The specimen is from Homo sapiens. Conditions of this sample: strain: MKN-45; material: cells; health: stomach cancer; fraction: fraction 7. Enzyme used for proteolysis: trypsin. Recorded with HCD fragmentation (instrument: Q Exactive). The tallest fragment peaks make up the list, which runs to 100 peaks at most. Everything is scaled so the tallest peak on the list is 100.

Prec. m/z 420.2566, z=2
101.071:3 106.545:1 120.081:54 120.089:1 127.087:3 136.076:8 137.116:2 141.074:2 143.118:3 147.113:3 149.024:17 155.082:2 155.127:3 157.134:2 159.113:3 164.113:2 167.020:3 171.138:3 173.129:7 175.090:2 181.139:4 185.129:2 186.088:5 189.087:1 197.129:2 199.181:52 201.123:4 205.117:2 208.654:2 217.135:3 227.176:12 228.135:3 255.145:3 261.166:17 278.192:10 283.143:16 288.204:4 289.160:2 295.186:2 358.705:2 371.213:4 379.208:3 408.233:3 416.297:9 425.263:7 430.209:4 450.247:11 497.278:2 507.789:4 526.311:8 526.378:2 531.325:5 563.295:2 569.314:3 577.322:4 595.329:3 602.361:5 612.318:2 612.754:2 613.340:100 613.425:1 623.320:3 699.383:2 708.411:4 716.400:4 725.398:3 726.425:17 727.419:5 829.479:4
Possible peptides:
1. LLSTFPR(+6.02), 0.99
Modified residues: a heavy SILAC label on R7
Theoretical neutral mass: 838.5008 Da
Precursor error: -2.6 ppm
Matched intensity: 62%
Cleavages seen: 6 of 6
Precursor neutral mass: 838.499 Da
Stretches of unproven order: none
Fragment ions: y1 = 181.139, y2 = 278.192, y3 = 425.263, y4 = 526.311, y5 = 613.340, y6 = 726.425, b2 = 227.176, y1-NH3 = 164.113, y2-NH3 = 261.166, y3-NH3 = 408.233, y4-NH3^2 = 255.145, y5-H2O = 595.329, y6-H2O = 708.411, a2 = 199.181, internal LS-CO = 173.129, internal ST = 189.087, internal LS = 201.123, Imm-F = 120.081